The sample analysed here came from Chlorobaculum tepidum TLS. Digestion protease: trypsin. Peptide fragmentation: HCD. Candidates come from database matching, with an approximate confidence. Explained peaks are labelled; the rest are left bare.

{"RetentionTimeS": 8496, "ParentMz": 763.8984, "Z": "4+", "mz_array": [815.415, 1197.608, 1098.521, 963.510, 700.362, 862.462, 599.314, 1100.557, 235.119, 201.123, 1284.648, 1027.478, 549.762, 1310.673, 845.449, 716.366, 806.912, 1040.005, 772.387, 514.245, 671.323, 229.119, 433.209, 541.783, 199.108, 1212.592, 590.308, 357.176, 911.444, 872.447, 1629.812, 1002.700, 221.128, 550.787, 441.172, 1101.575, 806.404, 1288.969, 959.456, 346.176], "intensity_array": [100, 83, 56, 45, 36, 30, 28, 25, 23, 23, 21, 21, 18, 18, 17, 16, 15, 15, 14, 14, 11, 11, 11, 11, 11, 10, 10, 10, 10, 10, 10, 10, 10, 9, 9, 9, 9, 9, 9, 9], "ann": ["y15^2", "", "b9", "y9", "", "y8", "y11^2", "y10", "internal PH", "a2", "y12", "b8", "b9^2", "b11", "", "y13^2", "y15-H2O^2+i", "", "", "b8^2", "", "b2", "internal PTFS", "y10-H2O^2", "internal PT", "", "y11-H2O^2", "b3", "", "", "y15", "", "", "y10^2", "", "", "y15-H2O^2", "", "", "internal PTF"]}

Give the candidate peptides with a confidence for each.
VEQLYHEQAVLIPTFSPHTVSTTEGIR
Match confidence: confident

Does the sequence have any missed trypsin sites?
No site was missed.

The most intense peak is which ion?
Ion y15^2 is the peak at m/z 815.415: the last 15 residues (PTFSPHTVSTTEGIR), charge 2+.

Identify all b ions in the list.
b2, b3, b8, b9 and b11.

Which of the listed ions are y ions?
y8, y9, y10, y11, y12, y13 and y15.